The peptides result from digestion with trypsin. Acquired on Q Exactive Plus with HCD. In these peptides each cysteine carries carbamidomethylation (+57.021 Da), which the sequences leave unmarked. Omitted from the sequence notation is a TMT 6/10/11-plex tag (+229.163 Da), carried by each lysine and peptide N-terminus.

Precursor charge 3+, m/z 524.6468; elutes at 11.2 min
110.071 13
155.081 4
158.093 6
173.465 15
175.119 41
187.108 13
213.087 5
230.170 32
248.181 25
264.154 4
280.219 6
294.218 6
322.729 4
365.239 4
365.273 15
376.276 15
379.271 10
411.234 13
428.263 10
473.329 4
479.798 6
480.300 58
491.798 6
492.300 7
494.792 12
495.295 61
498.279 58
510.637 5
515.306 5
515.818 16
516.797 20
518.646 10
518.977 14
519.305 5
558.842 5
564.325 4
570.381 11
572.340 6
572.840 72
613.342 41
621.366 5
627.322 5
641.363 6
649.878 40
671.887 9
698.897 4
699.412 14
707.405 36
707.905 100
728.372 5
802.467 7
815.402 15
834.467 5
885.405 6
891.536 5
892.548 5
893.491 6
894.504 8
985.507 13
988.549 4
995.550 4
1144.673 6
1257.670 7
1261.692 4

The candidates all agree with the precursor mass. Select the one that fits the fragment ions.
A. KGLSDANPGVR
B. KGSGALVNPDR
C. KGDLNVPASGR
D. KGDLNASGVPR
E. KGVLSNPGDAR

(A)

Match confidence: 99%
Interpreted peaks: 572.840 -> b7++; 480.300 -> b5++; 613.342 -> y6+; 175.119 -> y1+; 649.878 -> b9++; 230.170 -> whole tag; 515.818 -> b6++; 815.402 -> y8+; 518.977 -> p-NH3+++; 699.412 -> b10++; 985.507 -> y10+; 411.234 -> y4-NH3+; 428.263 -> y4+; 518.646 -> p-H2O+++; 379.271 -> b3++; 294.218 -> b1++; 158.093 -> y1-NH3+; 1144.673 -> b7+; 641.363 -> b9-NH3++; 621.366 -> b8++; 728.372 -> y7+; 322.729 -> b2++; 564.325 -> b7-NH3++; 155.081 -> internal PG